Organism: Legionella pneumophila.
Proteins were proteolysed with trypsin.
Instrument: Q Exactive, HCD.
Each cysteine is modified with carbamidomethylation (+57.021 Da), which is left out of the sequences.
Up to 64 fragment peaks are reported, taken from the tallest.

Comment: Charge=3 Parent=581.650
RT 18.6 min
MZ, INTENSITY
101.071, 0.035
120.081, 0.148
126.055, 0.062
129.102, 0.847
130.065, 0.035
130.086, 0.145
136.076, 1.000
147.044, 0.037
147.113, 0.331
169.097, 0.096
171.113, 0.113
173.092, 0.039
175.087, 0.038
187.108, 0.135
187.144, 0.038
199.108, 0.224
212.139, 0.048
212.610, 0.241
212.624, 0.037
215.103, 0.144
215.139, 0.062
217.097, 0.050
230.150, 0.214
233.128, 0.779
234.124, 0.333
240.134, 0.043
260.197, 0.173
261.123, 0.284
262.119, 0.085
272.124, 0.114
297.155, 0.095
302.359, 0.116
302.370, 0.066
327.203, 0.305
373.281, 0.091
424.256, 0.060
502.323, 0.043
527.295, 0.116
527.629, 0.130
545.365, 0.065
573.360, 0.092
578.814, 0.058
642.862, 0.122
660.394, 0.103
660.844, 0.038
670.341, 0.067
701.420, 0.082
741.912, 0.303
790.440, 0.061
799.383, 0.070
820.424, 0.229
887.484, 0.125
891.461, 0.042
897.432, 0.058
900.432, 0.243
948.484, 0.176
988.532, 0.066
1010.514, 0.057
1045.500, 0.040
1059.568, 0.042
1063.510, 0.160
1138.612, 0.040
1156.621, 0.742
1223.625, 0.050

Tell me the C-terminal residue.
K, lysine.

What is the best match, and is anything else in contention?
YPPTKPATGEQAELIK, 0.99

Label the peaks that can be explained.
101.07	Q immonium
129.10	y1-18
130.09	y1-17
136.08	Y immonium
147.11	y1
169.10	int(PA)
171.11	int(PT-28)
173.09	int(AT)
187.14	y3^2
199.11	int(PT)
212.14	int(TK-18)
230.15	int(TK)
233.13	a2
260.20	y2
261.12	b2
327.20	int(PTK)
373.28	y3
424.26	int(PPTK)
502.32	y4
527.30	y15^3
527.63	y15^3 isotope
573.36	y5
578.81	y11^2
642.86	y12^2
701.42	y6
741.91	y14^2
790.44	y15^2
887.48	y8
988.53	y9
1059.57	y10
1138.61	y11-18
1156.62	y11